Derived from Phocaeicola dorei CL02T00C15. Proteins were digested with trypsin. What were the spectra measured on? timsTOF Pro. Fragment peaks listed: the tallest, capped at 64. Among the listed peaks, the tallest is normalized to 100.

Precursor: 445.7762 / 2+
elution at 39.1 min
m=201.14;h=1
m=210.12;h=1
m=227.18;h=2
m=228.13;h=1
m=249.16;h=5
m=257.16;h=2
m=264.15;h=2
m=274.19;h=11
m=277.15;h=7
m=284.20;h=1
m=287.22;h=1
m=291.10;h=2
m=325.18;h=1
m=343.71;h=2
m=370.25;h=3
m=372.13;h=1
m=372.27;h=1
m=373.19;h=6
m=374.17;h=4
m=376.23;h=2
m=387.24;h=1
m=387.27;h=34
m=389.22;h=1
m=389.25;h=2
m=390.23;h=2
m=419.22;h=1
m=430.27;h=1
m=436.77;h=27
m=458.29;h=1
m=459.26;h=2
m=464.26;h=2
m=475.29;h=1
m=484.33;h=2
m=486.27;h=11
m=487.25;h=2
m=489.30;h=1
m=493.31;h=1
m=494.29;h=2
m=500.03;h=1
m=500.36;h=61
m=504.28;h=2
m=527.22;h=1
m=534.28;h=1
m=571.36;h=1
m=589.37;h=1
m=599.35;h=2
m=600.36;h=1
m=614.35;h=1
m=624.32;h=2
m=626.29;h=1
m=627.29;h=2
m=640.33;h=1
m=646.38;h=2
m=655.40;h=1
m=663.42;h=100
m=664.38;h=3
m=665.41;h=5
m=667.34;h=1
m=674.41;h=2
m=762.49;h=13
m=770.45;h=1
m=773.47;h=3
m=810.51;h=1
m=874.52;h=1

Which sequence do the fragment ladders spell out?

The precursor is at m/z 445.7762, its charge is 2+, and its neutral mass is 889.538 Da.

y series | from C-terminus | start H2O + H+ (19.018):
y2 274.19: +255.17 = a gap that may be R + V (this step gives no order)
y3 387.27: +113.08 = L/I
y4 500.36: +113.09 = L/I
y5 663.42: +163.06 = Y
y6 762.49: +99.07 = V
MH+ minus the last y ion: 128.06 = Q

From a start of one proton (1.007), the b ions read from the N-terminal end:
b2 228.13: +227.12 = a gap that may be A + R, or L/I + N, or Q + V (this step gives no order)
b4 504.28: +276.15 = a gap that may be L/I + Y (this step gives no order)
Remaining mass between the last b ion and MH+ - H2O: 368.25 = a gap that this step does not resolve

Together the steps give QVYLL(255.17 Da), with each open stretch written as its mass. L is written for L/I.

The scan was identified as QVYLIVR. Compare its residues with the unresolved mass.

The gap of 255.17 is VR, calculated 255.170.
Total: 889.539 Da calculated, 889.538 Da from the precursor.

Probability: 0.99
Fragment assignments:
- 227.18: internal LI
- 228.13: b(2)
- 257.16: y(2)-NH3
- 274.19: y(2)
- 370.25: y(3)-NH3
- 373.19: b(3)-H2O
- 374.17: b(3)-NH3
- 376.23: internal VYL
- 387.27: y(3)
- 436.77: precursor-H2O++
- 486.27: b(4)-H2O
- 487.25: b(4)-NH3
- 500.36: y(4)
- 504.28: b(4)
- 599.35: b(5)-H2O
- 663.42: y(5)
- 762.49: y(6)